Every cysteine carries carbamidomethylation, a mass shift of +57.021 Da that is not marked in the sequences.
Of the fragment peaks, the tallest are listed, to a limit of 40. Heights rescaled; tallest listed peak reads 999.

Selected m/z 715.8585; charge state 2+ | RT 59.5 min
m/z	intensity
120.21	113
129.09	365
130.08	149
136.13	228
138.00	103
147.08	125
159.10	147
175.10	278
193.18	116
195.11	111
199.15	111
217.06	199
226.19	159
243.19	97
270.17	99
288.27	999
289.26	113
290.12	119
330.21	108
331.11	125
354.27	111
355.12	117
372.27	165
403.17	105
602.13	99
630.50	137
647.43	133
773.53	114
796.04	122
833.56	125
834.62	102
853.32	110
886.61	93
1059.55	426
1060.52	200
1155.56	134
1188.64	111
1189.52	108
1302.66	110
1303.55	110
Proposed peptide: KNEPEWMLDIR
Match probability: 0.99
Molecular formula: C63H99N17O19S | Monoisotopic mass: 1429.7024 Da | Precursor error: +0.0 ppm | Matched intensity: 53% | Bond coverage: 8 of 10 | Measured neutral mass: 1429.702 Da | Residues whose order the peaks leave open: P4-E5, M7-L8
Fragment assignments:
ion	m/z
y2	288.27
y8	1059.55
y1	175.10
y8 isotope	1060.52
b3	372.27
b2-NH3	226.19
imm(W)	159.10
y5	647.43
y6	833.56
b3-NH3	355.12
b3-H2O	354.27
y9	1188.64
y10	1302.66
y10 isotope	1303.55
y3	403.17
y2-H2O	270.17
b2	243.19

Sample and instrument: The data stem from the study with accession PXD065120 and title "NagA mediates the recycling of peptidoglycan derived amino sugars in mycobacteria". Derived from Mycolicibacterium smegmatis. Experimental condition: material: whole cells; medium: Middlebrook 7H9; time: mid-exponential phase (OD600 0.8); genotype: nagA deletion mutant. Proteolytic enzyme: trypsin. Instrument used: Orbitrap Fusion. Fragment tolerance: 0.5 m/z.